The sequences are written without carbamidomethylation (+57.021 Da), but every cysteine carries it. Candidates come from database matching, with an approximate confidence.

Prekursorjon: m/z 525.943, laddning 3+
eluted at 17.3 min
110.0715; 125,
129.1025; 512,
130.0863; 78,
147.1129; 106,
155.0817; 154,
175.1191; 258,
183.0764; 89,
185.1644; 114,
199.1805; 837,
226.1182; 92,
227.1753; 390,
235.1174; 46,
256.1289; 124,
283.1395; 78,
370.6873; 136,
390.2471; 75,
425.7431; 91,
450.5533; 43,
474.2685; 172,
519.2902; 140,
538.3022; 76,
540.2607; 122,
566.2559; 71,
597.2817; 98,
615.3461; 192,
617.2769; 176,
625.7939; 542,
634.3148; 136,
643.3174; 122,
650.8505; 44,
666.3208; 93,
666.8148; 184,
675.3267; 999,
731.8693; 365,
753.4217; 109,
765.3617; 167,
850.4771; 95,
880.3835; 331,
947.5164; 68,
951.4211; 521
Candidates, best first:
#1 ILVGNKADMDESKR - almost certain, 99%
Modifications: none
Elemental formula: C65H114N20O23S
Bonds covered: 12 of 13
Stretches of unproven order: S12-K13
Annotation:
y1 175.1191
a2 199.1805
b2 227.1753
y3 390.2471
y12^3+ 450.5533
y4 519.2902
y9^2+ 540.2607
y10^2+ 597.2817
y11^2+ 625.7939
y5 634.3148
y12-H2O^2+ 666.3208
y12-NH3^2+ 666.8148
y12^2+ 675.3267
y13^2+ 731.8693
y6 765.3617
y7 880.3835
y8 951.4211

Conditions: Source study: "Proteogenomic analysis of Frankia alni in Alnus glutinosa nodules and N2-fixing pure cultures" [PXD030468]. Conditions of this sample: organism: Frankia alni; strain: ACN14a. Proteins were digested with trypsin. Recorded on Q Exactive HF.